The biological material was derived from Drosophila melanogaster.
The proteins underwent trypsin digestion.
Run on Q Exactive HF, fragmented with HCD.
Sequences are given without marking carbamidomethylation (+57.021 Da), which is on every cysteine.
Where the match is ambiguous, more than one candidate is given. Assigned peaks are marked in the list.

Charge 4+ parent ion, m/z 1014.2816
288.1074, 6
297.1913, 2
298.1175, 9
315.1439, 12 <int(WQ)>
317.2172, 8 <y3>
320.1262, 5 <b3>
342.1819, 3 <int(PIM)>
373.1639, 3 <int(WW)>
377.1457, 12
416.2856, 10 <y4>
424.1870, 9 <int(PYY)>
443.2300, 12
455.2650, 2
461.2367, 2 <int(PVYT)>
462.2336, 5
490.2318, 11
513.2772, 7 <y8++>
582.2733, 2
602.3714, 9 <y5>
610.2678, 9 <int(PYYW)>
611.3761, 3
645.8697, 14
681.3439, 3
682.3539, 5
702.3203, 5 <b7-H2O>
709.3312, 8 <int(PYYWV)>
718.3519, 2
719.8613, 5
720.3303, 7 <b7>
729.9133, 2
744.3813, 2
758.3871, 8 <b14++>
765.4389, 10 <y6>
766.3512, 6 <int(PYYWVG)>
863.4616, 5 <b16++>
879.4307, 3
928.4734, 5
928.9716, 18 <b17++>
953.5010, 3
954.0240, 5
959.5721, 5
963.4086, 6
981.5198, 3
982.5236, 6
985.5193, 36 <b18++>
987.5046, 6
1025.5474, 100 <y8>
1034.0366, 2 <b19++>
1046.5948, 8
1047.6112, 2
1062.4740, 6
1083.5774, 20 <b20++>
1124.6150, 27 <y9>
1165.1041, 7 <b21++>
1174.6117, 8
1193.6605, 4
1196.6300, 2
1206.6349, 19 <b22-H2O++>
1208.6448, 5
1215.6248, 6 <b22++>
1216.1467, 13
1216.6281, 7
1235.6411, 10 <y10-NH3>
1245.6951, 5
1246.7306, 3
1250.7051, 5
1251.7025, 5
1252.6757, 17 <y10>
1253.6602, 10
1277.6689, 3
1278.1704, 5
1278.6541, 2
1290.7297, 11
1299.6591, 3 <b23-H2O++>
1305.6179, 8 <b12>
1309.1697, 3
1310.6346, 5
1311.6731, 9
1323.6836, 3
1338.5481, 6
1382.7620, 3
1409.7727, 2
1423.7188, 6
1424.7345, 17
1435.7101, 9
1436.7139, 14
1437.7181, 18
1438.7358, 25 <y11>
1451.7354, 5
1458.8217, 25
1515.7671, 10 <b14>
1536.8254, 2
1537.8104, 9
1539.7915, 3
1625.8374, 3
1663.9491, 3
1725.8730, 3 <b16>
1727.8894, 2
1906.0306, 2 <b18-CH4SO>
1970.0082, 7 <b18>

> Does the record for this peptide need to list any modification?
Yes. Modification list: oxidation on M3.

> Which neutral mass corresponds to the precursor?
Take the m/z, subtract 1.00728, multiply what remains by 4, and you get 4053.097 Da.

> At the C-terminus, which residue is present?
K (lysine).

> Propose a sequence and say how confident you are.
* ATM(+15.99)LESAPHLTHPLPIMLPVYTWWQVPYYWVGIK [99%]